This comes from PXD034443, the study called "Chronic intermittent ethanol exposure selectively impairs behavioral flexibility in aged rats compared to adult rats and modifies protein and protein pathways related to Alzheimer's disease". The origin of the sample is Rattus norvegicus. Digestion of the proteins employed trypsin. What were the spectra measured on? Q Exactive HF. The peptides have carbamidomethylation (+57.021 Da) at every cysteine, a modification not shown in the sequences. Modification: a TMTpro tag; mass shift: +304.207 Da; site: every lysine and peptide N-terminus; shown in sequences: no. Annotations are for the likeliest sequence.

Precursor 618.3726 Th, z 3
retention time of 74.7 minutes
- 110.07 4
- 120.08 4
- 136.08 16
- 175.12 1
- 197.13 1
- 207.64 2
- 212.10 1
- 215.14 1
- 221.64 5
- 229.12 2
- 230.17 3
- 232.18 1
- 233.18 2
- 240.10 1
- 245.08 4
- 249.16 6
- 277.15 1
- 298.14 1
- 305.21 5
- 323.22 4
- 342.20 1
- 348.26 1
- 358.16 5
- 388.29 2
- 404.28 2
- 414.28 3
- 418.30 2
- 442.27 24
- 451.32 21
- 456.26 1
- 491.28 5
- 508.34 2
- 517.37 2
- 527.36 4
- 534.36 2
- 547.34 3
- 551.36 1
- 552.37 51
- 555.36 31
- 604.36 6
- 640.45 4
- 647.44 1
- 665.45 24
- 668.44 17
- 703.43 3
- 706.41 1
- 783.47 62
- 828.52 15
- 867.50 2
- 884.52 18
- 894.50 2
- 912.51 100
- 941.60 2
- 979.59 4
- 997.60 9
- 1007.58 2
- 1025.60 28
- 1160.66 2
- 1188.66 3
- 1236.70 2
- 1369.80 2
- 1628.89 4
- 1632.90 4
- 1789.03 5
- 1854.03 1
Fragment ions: y1 451.32, y2 552.37, y3 665.45, y4 828.52, y5 941.60, b1 442.27, b1++ 221.64, b2 555.36, b3 668.44, b4 783.47, b5 912.51, b6 1025.60, b7 1188.66, y2-H2O 534.36, y3-H2O 647.44, b5-H2O 894.50, b6-H2O 1007.58, a1 414.28, a2 527.36, a3 640.45, a5 884.52, a6 997.60, a7 1160.66, int(IT-H2O) 197.13, int(IT) 215.14, int(LD) 229.12, int(DE) 245.08, int(LY-CO) 249.16, int(LY) 277.15, int(LLD) 342.20, int(LDE) 358.16, Imm-H 110.07, Imm-Y 136.08, whole tag 305.21
Candidate peptides:
  HLLDELYITK (confidence 99%)
Elemental formula: C74[13C]14H143N15[15N]4O23
Share of listed intensity explained: 86%
Bond coverage: 9 of 9
Measured neutral mass: 1852.096 Da
Stretches of unproven order: none